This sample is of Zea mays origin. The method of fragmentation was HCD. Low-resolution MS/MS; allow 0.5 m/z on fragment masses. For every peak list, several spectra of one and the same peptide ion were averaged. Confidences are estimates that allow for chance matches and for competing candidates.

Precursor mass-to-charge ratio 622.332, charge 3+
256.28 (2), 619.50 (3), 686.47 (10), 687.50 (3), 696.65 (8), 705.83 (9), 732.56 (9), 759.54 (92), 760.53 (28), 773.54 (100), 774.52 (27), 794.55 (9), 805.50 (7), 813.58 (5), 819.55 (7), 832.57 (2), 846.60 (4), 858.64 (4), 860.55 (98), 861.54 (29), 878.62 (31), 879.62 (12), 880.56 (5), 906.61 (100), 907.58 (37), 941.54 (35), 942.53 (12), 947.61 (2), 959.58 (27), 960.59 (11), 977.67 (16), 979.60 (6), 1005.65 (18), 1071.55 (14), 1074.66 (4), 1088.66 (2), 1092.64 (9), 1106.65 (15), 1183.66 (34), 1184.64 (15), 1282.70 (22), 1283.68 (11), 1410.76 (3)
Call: GGRFEVIFVSPTGEEIK
Posterior probability: 90%
Other possibilities: -
Elemental formula: C85H133N21O26 | Theoretical neutral mass: 1863.9731 Da | Share of listed intensity explained: 69% | Residues the ladder does not order: G1-I7, P11-K17
Fragment ions: b_7 = 759.54 | b_7 iso1 = 760.53 | y_7 = 773.54 | y_7 iso1 = 774.52 | b_15-H2O++ = 794.55 | y_8 = 860.55 | y_8 iso1 = 861.54 | b_8 = 906.61 | b_8 iso1 = 907.58 | y_9 = 959.58 | y_9 iso1 = 960.59 | a_9 = 977.67 | b_9 = 1005.65 | b_10-H2O = 1074.66 | y_10-H2O = 1088.66 | b_10 = 1092.64 | y_10 = 1106.65